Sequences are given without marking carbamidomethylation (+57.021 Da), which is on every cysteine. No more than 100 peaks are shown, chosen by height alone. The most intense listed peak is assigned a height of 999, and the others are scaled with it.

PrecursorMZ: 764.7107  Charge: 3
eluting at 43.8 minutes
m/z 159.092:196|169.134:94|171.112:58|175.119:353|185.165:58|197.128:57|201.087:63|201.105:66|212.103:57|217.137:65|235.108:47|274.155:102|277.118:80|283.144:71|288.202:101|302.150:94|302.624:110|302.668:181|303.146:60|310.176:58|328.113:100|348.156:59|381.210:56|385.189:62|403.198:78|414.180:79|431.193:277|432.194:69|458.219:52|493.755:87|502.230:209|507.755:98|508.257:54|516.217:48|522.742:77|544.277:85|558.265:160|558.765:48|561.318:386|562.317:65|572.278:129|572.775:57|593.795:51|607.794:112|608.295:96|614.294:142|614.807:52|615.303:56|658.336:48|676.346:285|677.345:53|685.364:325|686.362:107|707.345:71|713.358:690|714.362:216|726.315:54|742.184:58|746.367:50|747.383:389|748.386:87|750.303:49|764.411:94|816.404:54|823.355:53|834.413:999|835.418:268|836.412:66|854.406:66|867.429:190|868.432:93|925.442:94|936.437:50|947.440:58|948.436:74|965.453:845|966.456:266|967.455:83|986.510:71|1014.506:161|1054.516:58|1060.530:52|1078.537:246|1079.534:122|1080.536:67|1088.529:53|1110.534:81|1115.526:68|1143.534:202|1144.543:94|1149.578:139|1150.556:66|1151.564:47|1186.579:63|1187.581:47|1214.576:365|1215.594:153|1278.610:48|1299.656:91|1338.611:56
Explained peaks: 175.119 y1 +R, 288.202 y2 +L, 561.318 y4 +CL, 676.346 y5 +D, 747.383 y6 +A, 834.413 y7 +S, 965.453 y8 +M, 1078.537 y9 +L, 1149.578 y10 +A, 1278.610 y11 +E, 614.294 b5, 713.358 b6 +V, 867.429 b8 +PG, 1014.506 b9 +F, 507.755 b9^2+, 1143.534 b10 +E, 572.278 b10^2+, 1214.576 b11 +A, 607.794 b11^2+, 658.336 y5-H2O, 816.404 y7-H2O, 947.440 y8-H2O, 948.436 y8-NH3, 1060.530 y9-H2O, 685.364 a6, 986.510 a9, 1186.579 a11, 169.134 int VP-CO, 197.128 int VP, 201.087 int EA, 277.118 int FE, 302.150 int PGF, 348.156 int FEA, 403.198 int ALMS, 431.193 int PGFE, 502.230 int DCLL, 432.194 int PGFE isotope, 508.257 b9^2+ isotope, 562.317 y4 isotope, 572.775 b10^2+ isotope, 608.295 b11^2+ isotope, 677.345 y5 isotope, 686.362 a6 isotope, 714.362 b6 isotope, 748.386 y6 isotope, 835.418 y7 isotope, 868.432 b8 isotope, 966.456 y8 isotope, 967.455 y8 2nd isotope, 1079.534 y9 isotope, 1080.536 y9 2nd isotope, 1144.543 b10 isotope, 1187.581 a11 isotope
Best candidate: VDRENVPGFEALMSADCLLR
Certainty: 0.99
PTMs: only the fixed ones
Error: +2.8 ppm
Share of listed intensity explained: 73%
Protein match: Septin 4 (EmuJ_000220300, A0A087W162)
Residues: 383-402
Species: Echinococcus multilocularis
Observed mass: 2291.110 Da

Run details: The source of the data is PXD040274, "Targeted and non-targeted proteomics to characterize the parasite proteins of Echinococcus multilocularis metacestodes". The sample is from Echinococcus multilocularis. Conditions of this sample: material: metacestode vesicle tissue; method: nanoLC C18, Q Exactive, data-dependent label-free. Cleavage enzyme: trypsin. The technique used to fragment the peptides was HCD.